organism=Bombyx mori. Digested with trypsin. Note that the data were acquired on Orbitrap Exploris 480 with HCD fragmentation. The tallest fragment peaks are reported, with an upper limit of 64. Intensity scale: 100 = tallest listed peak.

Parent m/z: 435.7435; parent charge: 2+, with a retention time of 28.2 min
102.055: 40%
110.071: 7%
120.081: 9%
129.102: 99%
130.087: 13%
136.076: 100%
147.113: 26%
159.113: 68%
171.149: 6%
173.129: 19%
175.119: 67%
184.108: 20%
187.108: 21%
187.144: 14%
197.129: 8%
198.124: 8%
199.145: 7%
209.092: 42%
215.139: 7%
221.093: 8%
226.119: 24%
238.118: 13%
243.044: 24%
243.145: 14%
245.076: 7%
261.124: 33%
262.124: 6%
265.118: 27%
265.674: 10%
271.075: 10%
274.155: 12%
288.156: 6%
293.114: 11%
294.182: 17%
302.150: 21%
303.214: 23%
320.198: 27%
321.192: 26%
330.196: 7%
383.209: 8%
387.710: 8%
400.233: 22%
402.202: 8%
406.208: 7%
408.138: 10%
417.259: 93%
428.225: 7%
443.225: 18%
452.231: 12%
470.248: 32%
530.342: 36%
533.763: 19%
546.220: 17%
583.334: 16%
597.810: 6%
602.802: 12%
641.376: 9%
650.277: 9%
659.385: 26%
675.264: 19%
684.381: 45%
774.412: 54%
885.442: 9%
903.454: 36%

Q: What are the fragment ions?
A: {"175.12": "y1 +R", "470.25": "y4 +SAH", "583.33": "y5 +L", "684.38": "y6 +T", "187.11": "b2 +SV", "288.16": "b3 +T", "159.11": "a2", "110.07": "imm(H)"}

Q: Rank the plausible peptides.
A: SVTLSAHR
P(correct): 0.98